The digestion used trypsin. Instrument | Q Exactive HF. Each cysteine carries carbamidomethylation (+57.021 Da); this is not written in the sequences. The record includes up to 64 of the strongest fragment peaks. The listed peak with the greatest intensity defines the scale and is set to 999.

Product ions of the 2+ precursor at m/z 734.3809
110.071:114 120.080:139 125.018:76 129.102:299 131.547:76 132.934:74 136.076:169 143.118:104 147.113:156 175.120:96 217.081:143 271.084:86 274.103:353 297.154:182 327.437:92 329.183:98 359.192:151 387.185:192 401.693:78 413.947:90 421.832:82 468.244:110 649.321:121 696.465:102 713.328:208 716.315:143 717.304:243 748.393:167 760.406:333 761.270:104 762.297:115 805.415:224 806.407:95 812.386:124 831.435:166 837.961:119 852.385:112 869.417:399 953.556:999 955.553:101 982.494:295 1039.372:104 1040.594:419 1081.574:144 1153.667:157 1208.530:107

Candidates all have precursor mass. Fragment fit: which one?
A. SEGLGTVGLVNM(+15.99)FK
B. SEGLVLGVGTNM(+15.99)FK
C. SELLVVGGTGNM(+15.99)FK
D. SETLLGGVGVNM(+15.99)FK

SEGLVLGVGTNM(+15.99)FK, candidate B. b and y ions with a match: 5 for A, 9 for B, 3 for C and 2 for D.

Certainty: 99%
Peaks accounted for:
120.08 imm. F
129.10 y1-H2O
147.11 y1
217.08 b2
274.10 b3
359.19 a4
387.19 b4
468.24 b5-H2O
713.33 y6
748.39 y7-CH4SO
805.42 y8-CH4SO
812.39 y7
852.39 y8-NH3
869.42 y8
982.49 y9
1081.57 y10